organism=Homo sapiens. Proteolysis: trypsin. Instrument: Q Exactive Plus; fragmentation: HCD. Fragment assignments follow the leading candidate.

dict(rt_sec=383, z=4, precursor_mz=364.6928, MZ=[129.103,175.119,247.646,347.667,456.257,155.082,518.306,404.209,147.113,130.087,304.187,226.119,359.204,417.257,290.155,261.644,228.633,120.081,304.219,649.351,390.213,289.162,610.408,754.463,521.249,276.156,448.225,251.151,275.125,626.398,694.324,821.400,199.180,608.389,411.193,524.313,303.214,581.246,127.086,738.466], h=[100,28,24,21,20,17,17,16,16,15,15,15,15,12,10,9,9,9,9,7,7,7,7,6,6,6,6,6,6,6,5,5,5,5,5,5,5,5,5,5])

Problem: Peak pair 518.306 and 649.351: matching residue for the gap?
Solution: The gap amounts to 131.045; the matching residue is methionine (M) at residue mass 131.040.

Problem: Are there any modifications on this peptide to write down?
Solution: No modification to report.

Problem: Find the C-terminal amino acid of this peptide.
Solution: It is lysine (K).

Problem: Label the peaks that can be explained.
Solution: 147.113 -> y1, 303.214 -> y2, 417.257 -> y3, 518.306 -> y4, 649.351 -> y5, 821.400 -> y7, 411.193 -> y7²⁺, 448.225 -> y11³⁺, 404.209 -> b7²⁺, 129.103 -> y1-H2O, 130.087 -> y1-NH3, 199.180 -> a2

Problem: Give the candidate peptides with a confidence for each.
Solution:
- IIRDHGDMTNRK 0.98

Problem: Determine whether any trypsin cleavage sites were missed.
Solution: 2; cleavage was missed after R3 and R11.

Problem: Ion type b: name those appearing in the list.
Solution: b7.

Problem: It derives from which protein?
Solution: Pre-mRNA-processing-splicing factor 8 (PRPF8, Q6P2Q9), residues 69 to 80.

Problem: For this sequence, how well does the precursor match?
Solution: The expected m/z is 364.6926, making the error +0.6 ppm.